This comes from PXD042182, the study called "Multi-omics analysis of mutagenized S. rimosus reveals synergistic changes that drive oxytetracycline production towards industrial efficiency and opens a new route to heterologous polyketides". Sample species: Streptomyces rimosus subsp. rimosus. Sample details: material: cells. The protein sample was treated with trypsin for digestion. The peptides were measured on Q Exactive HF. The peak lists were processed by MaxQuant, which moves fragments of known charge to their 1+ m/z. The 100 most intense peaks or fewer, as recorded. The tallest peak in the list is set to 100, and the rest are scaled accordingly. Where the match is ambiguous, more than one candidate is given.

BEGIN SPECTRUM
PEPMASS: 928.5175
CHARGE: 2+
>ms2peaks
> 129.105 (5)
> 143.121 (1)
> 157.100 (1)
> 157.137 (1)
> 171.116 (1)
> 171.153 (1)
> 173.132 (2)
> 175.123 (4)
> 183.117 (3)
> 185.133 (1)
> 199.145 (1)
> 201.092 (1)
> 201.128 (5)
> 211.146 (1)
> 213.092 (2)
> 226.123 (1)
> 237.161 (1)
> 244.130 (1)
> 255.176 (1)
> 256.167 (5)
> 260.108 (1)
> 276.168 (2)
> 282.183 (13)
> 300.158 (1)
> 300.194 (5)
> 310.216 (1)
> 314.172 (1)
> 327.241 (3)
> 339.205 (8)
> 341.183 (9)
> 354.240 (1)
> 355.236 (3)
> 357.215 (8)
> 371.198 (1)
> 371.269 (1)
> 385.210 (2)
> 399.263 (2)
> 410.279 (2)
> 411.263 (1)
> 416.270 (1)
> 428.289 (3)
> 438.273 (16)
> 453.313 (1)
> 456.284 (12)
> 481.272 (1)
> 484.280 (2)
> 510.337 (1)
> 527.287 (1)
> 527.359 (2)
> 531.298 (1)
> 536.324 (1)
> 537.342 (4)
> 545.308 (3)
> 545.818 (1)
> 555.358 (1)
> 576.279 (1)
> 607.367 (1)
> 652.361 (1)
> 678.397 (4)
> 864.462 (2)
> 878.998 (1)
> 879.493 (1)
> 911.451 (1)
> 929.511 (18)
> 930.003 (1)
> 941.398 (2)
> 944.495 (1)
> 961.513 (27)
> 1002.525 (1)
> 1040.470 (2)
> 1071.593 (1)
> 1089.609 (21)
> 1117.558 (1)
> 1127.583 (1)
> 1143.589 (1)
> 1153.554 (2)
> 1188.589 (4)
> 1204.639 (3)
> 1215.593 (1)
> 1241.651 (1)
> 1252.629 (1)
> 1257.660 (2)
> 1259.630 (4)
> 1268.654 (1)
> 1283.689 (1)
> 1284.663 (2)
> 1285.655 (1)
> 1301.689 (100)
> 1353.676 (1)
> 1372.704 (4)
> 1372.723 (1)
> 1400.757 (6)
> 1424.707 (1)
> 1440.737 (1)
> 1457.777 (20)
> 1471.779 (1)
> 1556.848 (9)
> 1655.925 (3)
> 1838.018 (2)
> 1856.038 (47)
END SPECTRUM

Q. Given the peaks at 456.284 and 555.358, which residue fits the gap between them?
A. The step is 99.074; valine (V) has residue mass 99.068 and matches it.

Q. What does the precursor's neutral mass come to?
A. 1855.020 Da; that is (m/z − 1.00728) times 2.

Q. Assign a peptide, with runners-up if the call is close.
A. VTVVGVPDKPGEAATIFR - very high

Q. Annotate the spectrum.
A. a2 (173.132), y1 (175.123), b2-H2O (183.117), int(VV) (199.145), b2 (201.128), int(DK) (244.130), int(VVG) (256.167), b3-H2O (282.183), b3 (300.194), int(PDK) (341.183), int(VVGV) (355.236), int(TVVG) (357.215), a4 (371.269), b4 (399.263), a5 (428.289), b5-H2O (438.273), b5 (456.284), a6 (527.359), y4 (536.324), b6-H2O (537.342), y10 2+ (545.308), b6 (555.358), y5 (607.367), y6 (678.397), y8 (864.462), y17 2+ (878.998), y17 2+ 13C (879.493), y9-NH3 (944.495), y9 (961.513), y10-H2O (1071.593), y10 (1089.609), y11 (1204.639), y12-H2O (1283.689), y12-NH3 (1284.663), y12 (1301.689), y13 (1400.757), y14 (1457.777), y15 (1556.848), y16 (1655.925), precursor (1856.038)

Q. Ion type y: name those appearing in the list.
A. y1, y4, y5, y6, y8, y9, y10, y11, y12, y13, y14, y15, y16 and y17.

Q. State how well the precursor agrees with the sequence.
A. Theoretical m/z 928.5175; mass error +0.1 ppm.

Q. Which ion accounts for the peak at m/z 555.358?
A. The signal at m/z 555.358 is annotated b6: the first 6 residues (VTVVGV), charge 1+.

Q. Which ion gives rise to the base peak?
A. You are looking at y12 at m/z 1301.689, which corresponds to the last 12 residues (PDKPGEAATIFR), charge 1+.